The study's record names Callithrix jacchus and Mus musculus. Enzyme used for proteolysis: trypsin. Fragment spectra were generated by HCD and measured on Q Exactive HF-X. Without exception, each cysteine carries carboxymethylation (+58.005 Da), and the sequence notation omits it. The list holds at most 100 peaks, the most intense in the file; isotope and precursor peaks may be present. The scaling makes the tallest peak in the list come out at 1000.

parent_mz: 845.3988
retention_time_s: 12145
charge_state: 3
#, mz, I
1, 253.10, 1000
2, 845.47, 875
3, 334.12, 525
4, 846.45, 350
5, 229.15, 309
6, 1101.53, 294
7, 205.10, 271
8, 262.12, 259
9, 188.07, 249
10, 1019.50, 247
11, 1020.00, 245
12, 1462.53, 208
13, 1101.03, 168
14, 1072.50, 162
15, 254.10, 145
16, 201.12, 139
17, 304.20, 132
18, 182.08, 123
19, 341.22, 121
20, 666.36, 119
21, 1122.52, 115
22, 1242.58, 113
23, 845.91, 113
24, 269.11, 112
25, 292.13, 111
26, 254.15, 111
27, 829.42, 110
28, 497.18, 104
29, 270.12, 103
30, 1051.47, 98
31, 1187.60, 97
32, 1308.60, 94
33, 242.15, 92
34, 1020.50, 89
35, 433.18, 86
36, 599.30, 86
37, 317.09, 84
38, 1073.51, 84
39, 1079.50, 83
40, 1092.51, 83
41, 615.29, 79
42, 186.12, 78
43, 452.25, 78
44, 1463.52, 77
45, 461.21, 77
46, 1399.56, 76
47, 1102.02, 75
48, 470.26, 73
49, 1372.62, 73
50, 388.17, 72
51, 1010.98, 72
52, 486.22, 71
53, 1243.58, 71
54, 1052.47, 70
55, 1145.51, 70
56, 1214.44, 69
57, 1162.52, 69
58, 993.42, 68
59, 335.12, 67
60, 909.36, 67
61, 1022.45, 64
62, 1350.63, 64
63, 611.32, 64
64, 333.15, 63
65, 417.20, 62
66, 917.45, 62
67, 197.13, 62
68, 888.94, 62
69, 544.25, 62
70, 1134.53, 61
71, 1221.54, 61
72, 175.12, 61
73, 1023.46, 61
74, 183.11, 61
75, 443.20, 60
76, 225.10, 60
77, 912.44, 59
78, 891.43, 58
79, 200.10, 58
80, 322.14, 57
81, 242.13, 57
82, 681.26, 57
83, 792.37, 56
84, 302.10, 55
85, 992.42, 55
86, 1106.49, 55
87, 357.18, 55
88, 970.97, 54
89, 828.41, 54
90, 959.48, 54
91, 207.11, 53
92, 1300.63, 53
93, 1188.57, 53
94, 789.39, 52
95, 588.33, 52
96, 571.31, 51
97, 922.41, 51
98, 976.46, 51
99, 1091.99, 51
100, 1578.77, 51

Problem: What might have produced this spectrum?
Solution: WM[Oxidation]YPSDRPLPSNDKEQLQAGW
Reliability: good

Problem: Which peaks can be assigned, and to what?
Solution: 205.10 y1 +W, 262.12 y2 +G, 333.15 y3 +A, 461.21 y4 +Q, 959.48 y8, 1188.57 y10 +ND, 1372.62 y12 +PS, 970.97 y17++, 1019.50 y18++ +P, 1101.03 y19++ +Y, 334.12 b2 +WM[Oxidation], 497.18 b3 +Y, 681.26 b5 +PS, 1162.52 b9, 1101.53 b18++, 443.20 y4-H2O, 1010.98 y18-NH3++, 433.18 b3-CH4SO, 1145.51 b9-NH3, 1242.58 b10-NH3, 1092.51 b18-H2O++, 1134.53 a9, 666.36 int. PSDRPL, 335.12 b2 iso1, 1020.00 y18++ iso1, 1020.50 y18++ iso2, 1243.58 b10-NH3 iso1

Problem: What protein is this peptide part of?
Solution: Rabphilin-3A (RPH3A, U3D5V8, Callithrix jacchus), residues 13 to 33.

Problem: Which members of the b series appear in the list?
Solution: b2, b3, b5, b9 and b18.

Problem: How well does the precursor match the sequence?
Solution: From the calculated m/z, 845.3971, an error of +2.0 ppm follows.